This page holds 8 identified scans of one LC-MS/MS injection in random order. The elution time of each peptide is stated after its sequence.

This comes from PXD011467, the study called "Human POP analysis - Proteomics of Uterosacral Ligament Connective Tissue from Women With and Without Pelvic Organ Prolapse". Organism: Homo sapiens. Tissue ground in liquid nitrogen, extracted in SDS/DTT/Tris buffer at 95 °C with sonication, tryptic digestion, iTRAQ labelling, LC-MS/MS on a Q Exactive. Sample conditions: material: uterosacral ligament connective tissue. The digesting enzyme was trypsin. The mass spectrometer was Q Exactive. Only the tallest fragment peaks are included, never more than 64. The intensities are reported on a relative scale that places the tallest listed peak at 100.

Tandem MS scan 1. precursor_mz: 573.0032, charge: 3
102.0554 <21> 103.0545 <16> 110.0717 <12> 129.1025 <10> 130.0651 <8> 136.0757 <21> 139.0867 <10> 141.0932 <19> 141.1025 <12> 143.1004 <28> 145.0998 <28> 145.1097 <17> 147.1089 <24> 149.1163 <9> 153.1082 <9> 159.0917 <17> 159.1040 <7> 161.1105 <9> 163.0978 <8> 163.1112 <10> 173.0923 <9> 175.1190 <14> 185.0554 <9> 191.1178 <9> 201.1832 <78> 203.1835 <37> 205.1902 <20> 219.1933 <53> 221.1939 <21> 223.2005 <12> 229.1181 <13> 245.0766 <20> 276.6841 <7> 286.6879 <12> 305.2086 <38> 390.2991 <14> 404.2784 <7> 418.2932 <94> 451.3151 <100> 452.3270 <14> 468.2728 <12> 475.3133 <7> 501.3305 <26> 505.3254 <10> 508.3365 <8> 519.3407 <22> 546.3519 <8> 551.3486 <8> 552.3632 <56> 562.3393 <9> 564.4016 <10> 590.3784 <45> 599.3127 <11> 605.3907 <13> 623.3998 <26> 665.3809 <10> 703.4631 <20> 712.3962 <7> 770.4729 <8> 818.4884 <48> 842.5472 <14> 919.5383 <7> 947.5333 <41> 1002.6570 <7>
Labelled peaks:
y1	451.3151
b1	418.2932
y2	552.3632
b5	818.4884
b3	590.3784
b6	947.5333
intact tag	305.2086
y3	623.3998
b2-H2O	501.3305
b2	519.3407
imm(E)	102.0554
b4	703.4631
a1	390.2991
y3-H2O	605.3907
y4	770.4729
y2 2+	276.6841
a6	919.5383
Peptide: [+304.2054]-ITALDEFATK[+304.2054] [99%]
Eluted at 59.8 min

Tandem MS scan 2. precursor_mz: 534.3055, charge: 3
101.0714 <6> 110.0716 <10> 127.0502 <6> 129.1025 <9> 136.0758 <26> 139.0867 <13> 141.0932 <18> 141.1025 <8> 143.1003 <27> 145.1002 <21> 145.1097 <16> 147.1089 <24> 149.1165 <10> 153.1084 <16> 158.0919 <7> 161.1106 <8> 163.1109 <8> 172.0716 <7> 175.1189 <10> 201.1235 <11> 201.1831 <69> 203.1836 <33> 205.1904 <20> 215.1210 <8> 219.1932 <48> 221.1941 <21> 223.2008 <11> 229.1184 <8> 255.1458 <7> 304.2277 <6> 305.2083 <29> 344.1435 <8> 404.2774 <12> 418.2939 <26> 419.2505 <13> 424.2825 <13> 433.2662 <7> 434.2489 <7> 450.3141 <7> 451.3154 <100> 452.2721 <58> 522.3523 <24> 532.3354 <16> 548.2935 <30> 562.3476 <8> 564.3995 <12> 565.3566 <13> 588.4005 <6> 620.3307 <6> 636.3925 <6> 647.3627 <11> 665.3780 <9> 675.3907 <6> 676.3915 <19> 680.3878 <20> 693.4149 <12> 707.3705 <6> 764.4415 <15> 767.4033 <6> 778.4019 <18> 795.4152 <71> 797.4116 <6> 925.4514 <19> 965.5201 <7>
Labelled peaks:
y1	451.3154
b4	795.4152
intact tag	305.2083
y2	522.3523
b3	680.3878
y4-NH3	676.3915
b2	565.3566
a1	424.2825
y4	693.4149
int(LDD)	344.1435
b6	965.5201
y3	636.3925
Peptide: [+304.2054]-FLDDLGNAK[+304.2054] [99%]
Eluted at 52.0 min

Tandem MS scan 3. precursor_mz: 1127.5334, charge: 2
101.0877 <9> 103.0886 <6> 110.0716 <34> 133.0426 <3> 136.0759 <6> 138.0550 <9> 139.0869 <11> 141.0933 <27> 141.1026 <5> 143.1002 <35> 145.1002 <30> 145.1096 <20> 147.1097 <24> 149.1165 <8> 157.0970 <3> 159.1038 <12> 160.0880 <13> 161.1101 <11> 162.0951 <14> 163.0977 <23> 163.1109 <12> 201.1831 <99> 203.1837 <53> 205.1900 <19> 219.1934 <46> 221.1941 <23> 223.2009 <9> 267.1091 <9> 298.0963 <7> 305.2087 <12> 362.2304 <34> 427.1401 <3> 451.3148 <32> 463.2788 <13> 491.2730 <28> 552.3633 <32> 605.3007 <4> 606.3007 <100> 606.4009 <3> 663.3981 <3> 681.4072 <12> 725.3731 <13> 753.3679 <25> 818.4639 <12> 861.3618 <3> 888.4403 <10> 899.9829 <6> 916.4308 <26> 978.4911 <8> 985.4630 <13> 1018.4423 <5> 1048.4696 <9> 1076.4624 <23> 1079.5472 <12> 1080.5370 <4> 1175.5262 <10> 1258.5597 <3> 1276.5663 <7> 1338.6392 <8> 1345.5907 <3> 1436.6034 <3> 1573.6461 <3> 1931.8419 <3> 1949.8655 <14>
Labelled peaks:
b3	606.3007
b1	362.2304
imm(H)	110.0716
y1	451.3148
y2	552.3633
b2	491.2730
b5	916.4308
b4	753.3679
b6	1076.4624
a2	463.2788
a4	725.3731
y3	681.4072
y4	818.4639
intact tag	305.2087
y6	1079.5472
a5	888.4403
b7	1175.5262
int(HE)	267.1091
a6	1048.4696
y5	978.4911
y8	1338.6392
b8	1276.5663
int(C[+57.0215]H)	298.0963
imm(Y)	136.0759
int(C[+57.0215]HE)	427.1401
imm(C(cam))	133.0426
b8-H2O	1258.5597
y3-H2O	663.3981
b9	1436.6034
Peptide: [+304.2054]-GEDFYC[+57.0215]VTC[+57.0215]HETK[+304.2054] [99%]
Eluted at 36.7 min

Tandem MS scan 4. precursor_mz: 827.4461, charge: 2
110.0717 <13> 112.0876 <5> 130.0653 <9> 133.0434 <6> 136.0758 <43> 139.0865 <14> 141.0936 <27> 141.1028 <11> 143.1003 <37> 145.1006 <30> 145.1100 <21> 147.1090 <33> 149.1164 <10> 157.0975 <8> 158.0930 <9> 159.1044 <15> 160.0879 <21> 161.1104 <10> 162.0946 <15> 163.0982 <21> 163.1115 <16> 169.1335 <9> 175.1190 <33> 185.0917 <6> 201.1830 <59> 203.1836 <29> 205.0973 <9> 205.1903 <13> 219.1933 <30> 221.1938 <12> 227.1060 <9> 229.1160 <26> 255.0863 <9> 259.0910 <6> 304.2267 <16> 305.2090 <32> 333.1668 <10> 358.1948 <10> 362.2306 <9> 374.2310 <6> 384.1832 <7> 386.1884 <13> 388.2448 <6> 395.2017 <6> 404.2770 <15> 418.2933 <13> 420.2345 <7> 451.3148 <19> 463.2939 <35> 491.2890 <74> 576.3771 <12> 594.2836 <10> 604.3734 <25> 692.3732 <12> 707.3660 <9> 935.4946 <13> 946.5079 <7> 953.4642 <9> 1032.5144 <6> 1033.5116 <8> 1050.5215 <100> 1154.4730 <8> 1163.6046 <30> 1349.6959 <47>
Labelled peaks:
y10	1050.5215
b1	491.2890
imm(Y)	136.0758
a1	463.2939
y1	175.1190
y11	1163.6046
b2	604.3734
y6	692.3732
a2	576.3771
y1-NH3	158.0930
y9	953.4642
y10-H2O M+1	1033.5116
y10-H2O	1032.5144
y3	395.2017
imm(R-NH3)	112.0876
Peptide: [+304.2054]-WLPSSSPVTGYR [99%]
Eluted at 51.0 min

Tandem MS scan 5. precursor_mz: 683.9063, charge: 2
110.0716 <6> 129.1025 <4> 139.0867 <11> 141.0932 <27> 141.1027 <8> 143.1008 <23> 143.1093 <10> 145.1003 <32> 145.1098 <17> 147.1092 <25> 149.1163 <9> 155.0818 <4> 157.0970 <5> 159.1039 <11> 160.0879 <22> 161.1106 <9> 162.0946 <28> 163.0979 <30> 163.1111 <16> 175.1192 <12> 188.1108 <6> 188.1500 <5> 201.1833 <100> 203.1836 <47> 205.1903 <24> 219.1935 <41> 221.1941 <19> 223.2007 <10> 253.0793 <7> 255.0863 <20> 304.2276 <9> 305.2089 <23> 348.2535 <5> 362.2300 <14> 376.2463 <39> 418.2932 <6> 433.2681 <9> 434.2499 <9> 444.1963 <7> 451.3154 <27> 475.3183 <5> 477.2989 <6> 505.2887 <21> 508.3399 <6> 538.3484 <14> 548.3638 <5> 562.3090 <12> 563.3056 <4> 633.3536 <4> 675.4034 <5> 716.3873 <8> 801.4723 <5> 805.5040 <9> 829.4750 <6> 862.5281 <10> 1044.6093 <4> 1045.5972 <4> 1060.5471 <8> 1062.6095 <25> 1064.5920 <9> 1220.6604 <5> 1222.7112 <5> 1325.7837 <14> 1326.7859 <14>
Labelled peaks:
b1	376.2463
y1	451.3154
intact tag	305.2089
b2	505.2887
y2	538.3484
b3	562.3090
y6	862.5281
y5	805.5040
b5	716.3873
b6	829.4750
a2	477.2989
a1	348.2535
a6	801.4723
prec-NH3 2+	675.4034
Peptide: [+304.2054]-AEGPGLSK[+304.2054] [99%]
Eluted at 22.0 min

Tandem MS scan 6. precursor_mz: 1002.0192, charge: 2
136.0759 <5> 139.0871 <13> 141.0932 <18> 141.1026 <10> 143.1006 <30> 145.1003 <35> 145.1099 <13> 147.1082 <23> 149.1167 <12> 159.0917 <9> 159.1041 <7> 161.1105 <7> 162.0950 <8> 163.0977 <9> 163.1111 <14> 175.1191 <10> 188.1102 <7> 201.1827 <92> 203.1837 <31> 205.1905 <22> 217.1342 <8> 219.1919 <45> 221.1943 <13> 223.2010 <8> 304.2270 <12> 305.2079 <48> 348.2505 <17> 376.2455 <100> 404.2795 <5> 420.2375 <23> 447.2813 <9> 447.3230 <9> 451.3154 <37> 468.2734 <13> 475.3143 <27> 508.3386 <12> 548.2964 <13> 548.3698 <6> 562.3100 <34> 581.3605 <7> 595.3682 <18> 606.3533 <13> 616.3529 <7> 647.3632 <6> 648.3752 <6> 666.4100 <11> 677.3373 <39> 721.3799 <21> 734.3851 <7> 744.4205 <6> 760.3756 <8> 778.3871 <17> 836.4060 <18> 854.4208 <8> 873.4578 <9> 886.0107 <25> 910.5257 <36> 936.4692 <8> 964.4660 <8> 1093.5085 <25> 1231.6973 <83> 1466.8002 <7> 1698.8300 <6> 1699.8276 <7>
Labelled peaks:
b1	376.2455
b4	677.3373
y1	451.3154
y6	910.5257
b3	562.3100
b7	1093.5085
y3	595.3682
b5	778.3871
a1	348.2505
y2	508.3386
y4	666.4100
imm(W)	159.0917
b2	447.2813
b6	964.4660
b5-H2O	760.3756
a6	936.4692
Peptide: [+304.2054]-AADDTWEPFASGK[+304.2054] [99%]
Eluted at 47.1 min

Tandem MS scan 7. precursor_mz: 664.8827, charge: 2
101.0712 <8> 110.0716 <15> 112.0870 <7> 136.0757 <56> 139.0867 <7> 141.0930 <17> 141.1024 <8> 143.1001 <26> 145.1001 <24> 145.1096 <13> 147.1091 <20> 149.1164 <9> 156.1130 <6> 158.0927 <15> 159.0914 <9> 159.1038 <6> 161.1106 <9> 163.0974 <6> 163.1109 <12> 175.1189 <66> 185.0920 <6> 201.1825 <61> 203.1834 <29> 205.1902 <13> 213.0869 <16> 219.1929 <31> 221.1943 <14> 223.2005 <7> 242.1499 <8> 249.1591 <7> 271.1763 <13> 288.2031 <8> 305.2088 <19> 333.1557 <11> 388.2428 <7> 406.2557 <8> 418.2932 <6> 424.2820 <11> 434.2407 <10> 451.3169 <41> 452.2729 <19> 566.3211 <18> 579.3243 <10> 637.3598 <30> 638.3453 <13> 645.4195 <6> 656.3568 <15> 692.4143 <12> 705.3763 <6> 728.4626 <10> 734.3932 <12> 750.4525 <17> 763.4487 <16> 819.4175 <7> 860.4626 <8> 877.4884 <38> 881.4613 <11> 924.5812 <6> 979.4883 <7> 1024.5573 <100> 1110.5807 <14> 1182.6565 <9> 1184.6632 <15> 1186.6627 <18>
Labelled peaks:
b6-NH3	1024.5573
y1	175.1189
imm(Y)	136.0757
y7	877.4884
b3	637.3598
b1	452.2729
b2	566.3211
b4	750.4525
y6	763.4487
y1-NH3	158.0927
y2-NH3	271.1763
y5	692.4143
a1	424.2820
y4	579.3243
y3-NH3	434.2407
int(LQ)	242.1499
imm(Q)	101.0712
y7-NH3	860.4626
y2	288.2031
imm(R-NH3)	112.0870
Peptide: [+304.2054]-FNALQYLR [99%]
Eluted at 63.2 min

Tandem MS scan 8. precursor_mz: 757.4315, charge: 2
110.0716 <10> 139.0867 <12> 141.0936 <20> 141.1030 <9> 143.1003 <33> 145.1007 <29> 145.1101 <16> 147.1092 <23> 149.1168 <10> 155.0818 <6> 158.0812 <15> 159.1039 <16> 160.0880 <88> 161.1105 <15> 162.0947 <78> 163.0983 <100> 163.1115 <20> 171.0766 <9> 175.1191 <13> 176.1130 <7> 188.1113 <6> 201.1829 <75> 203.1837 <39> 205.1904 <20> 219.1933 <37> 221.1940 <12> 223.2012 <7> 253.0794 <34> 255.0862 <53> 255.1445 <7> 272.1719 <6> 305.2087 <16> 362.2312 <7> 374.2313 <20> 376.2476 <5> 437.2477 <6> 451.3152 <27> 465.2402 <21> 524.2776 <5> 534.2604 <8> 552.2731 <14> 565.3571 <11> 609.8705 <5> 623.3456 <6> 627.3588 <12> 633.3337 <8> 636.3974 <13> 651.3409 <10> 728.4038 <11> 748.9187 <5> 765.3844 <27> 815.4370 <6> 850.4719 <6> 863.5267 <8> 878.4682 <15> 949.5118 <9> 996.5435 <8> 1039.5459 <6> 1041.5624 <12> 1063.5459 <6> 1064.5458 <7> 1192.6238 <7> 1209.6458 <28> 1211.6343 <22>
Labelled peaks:
y1	451.3152
b4	765.3844
b1	465.2402
intact tag	305.2087
b5	878.4682
b2	552.2731
y3	636.3974
y2	565.3571
b3	651.3409
b6	949.5118
b2-H2O	534.2604
b3-H2O	633.3337
y5	863.5267
b7 M+1	1064.5458
a1	437.2477
a5	850.4719
b7	1063.5459
a3	623.3456
prec-NH3 2+	748.9187
a2	524.2776
Peptide: [+304.2054]-C[+57.0215]SVNLANK[+304.2054] [99%]
Eluted at 29.3 min